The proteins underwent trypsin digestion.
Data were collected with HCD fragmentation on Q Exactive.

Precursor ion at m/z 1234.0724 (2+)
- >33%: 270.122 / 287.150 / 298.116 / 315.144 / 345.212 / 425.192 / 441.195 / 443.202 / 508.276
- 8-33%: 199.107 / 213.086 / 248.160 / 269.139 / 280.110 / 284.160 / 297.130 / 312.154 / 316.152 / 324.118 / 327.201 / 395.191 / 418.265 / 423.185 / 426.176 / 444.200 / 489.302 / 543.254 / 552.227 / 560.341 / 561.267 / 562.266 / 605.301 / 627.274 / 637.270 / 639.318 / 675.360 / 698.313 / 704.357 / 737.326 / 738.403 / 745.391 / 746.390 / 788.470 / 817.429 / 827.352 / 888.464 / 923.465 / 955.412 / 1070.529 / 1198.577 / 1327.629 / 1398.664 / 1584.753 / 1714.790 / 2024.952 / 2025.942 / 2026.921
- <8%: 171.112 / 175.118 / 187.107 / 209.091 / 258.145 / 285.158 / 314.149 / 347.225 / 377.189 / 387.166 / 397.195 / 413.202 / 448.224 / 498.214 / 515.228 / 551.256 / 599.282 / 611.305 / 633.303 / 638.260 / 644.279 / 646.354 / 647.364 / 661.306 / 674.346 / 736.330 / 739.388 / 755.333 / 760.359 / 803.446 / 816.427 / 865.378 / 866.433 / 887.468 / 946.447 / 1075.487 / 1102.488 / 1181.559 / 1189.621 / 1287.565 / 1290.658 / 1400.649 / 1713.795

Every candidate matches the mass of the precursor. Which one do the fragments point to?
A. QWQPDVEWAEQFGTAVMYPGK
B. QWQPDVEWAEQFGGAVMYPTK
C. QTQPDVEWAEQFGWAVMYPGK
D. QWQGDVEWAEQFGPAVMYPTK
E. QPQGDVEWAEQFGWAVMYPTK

(B)
How many b and y ions does each candidate match? 11 for A, 15 for B, 0 for C, 7 for D and 6 for E.

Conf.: very strong
Identified fragments: y2 248.16; y3 345.21; y4 508.28; y5 639.32; y8 866.43; y9 923.47; y10 1070.53; y11 1198.58; y12 1327.63; y13 1398.66; y14 1584.75; y15 1713.80; y18 2024.95; b2 315.14; b3 443.20; y3-H2O 327.20; y11-NH3 1181.56; b2-H2O 297.13; b2-NH3 298.12; b3-H2O 425.19; b3-NH3 426.18; b5-H2O 637.27; b5-NH3 638.26; b6-H2O 736.33; b6-NH3 737.33; b7-H2O 865.38; a2 287.15; internal AV 171.11; internal PT 199.11; internal PD 213.09; internal PDV 312.15; internal EWA 387.17; internal PDVE 441.20; internal PDVEW 627.27; internal PDVEWA 698.31; y15 iso1 1714.79; y18 iso1 2025.94